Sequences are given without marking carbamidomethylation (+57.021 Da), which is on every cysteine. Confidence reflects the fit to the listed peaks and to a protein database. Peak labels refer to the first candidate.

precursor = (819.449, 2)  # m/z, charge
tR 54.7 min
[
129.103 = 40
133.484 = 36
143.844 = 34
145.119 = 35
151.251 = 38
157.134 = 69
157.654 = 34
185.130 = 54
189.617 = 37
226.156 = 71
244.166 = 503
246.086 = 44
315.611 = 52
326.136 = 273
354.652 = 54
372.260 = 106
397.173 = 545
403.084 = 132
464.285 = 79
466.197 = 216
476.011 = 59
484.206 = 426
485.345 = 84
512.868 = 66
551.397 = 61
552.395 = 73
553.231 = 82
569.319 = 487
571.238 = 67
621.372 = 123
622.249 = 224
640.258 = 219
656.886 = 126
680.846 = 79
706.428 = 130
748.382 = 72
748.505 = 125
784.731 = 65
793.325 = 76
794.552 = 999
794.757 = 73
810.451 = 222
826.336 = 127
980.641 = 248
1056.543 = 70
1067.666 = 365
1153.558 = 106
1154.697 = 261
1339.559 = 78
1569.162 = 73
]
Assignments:
| m/z | ion |
|---|---|
| 129.10 | y1-H2O |
| 226.16 | y2-H2O |
| 244.17 | y2 |
| 326.14 | b3 |
| 372.26 | y3 |
| 397.17 | b4 |
| 466.20 | b5-H2O |
| 484.21 | b5 |
| 485.35 | y4 |
| 551.40 | int. PVILK |
| 553.23 | b6-H2O |
| 571.24 | b6 |
| 621.37 | y11^2+ |
| 640.26 | b7-H2O |
| 656.89 | y12^2+ |
| 706.43 | y13^2+ |
| 794.55 | y7 |
| 810.45 | precursor-H2O^2+ |
| 826.34 | b8-H2O |
| 980.64 | y8 |
| 1067.67 | y9 |
| 1153.56 | b11 |
| 1154.70 | y10 |
Best candidate: [-17.0265]-QDVASSSWPVILKPK
Confidence: 0.99
Mods: cyclisation to pyroglutamate on the N-terminus | Theoretical neutral mass: 1636.8825 Da | Intensity explained: 70% | Source protein: Signal-transducing adaptor protein 2 (STAP2, Q9UGK3) | Protein positions: 325-339 | Taxon: Homo sapiens | Neutral mass: 1636.883 Da | Residues the ladder does not order: Q1-D2, P9-I11, P14-K15

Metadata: Sample source (organism): Homo sapiens. Fragmentation was carried out by HCD.